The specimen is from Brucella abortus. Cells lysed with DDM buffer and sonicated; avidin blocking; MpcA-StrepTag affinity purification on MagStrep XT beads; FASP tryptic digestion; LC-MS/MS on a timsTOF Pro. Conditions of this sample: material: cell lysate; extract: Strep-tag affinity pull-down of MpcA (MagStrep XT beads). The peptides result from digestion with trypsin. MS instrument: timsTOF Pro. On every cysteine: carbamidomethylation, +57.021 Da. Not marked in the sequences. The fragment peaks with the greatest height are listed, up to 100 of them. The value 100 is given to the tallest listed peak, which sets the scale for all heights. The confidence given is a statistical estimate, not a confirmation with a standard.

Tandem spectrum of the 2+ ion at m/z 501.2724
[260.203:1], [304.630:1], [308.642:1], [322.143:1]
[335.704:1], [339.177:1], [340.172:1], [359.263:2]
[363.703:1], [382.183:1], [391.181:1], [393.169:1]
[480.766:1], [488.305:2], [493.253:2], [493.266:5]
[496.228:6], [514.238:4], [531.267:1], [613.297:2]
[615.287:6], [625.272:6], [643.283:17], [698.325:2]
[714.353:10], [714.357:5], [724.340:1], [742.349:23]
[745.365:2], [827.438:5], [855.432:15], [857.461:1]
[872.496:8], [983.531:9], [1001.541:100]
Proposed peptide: EGGRNEVIK
Confidence in the match: 0.99
PTMs: none; Calculated monoisotopic mass: 1000.5302 Da; Mass error: +0.1 ppm; Explained intensity: 84%; Backbone bonds with an ion: 5 of 8; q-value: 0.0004; Order not shown by the fragments: G2-N5
Explained peaks:
- b6++, 322.143
- y3+, 359.263
- b4-H2O+, 382.183
- y4+, 488.305
- b5-H2O+, 496.228
- b5+, 514.238
- a6+, 615.287
- b6-H2O+, 625.272
- b6+, 643.283
- a7+, 714.353
- b7-H2O+, 724.340
- b7+, 742.349
- a8+, 827.438
- b8+, 855.432
- y8+, 872.496
- parent+, 1001.541